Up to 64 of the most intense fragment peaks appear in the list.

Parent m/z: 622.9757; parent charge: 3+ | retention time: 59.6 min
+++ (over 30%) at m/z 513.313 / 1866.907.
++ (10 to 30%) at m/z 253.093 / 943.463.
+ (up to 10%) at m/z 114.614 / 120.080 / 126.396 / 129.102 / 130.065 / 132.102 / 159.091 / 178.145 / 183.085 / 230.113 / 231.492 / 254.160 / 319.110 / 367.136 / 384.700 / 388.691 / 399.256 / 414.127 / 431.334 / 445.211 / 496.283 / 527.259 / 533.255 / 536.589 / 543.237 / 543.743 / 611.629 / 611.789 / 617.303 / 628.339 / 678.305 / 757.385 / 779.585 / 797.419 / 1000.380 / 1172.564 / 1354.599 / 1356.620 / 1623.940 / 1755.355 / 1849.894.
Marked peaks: W immonium at 159.091 | internal TQ at 230.113 | b2 at 253.093 | internal PR at 254.160 | b3 at 367.136 | y4-NH3 at 496.283 | y4 at 513.313 | y8-H2O 2+ at 527.259 | precursor-NH3 3+ at 617.303 | y5 at 628.339 | y6 at 757.385 | y7 at 943.463 | y9 at 1172.564 | b11 at 1354.599 | precursor at 1866.907
Possible identities: {"DHNSKITQWEDPRLQ": "99%"}
Mods: none
Error: +1.7 ppm
Intensity explained: 70%
Backbone bonds with an ion: 7 of 14
From protein: E3 ubiquitin-protein ligase NEDD4-like (NEDD4L, Q96PU5)
Precursor neutral mass: 1865.905 Da

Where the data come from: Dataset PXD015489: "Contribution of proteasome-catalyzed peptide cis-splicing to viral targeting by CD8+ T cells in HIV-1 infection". The sample was obtained from Homo sapiens. Sample details: strain: CD4.221 HLA-C*03:03 transfectant; material: B cell line cells; treatment: HIV-1 NL4-3 infection; extract: HLA class I-bound peptides (W6/32 immunoprecipitation). Protease: none. The instrument in this experiment was Orbitrap Fusion Lumos.